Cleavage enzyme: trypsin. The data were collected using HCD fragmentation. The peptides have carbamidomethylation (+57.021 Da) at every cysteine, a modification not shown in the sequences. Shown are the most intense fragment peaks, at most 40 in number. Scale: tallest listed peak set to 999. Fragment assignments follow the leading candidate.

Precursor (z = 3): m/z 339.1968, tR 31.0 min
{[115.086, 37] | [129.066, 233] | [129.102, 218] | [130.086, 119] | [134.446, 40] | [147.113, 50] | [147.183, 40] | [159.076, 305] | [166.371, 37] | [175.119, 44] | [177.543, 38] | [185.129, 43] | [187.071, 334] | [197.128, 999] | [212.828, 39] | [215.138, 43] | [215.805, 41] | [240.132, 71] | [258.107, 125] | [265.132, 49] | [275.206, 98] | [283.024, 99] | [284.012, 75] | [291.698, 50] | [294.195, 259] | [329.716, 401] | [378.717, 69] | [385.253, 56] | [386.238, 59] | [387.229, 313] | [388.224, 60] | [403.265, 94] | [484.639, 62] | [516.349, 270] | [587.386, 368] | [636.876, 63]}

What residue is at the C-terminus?
K (lysine).

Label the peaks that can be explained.
147.113 is y1 +K; 275.206 is y2 +K; 403.265 is y3 +Q; 516.349 is y4 +L; 587.386 is y5 +A; 294.195 is y5^2+; 329.716 is y6^2+ +A; 387.229 is y7^2+ +D; 129.102 is y1-H2O; 130.086 is y1-NH3; 385.253 is y3-H2O; 386.238 is y3-NH3; 378.717 is y7-NH3^2+; 215.138 is a2; 159.076 is int(DA-CO); 185.129 is int(AL); 187.071 is int(DA); 258.107 is int(DAA)

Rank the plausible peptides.
EIDAALQKK (0.99)

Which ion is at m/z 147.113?
At m/z 147.113 the ion is y1, which denotes the last residue (K), charge 1+.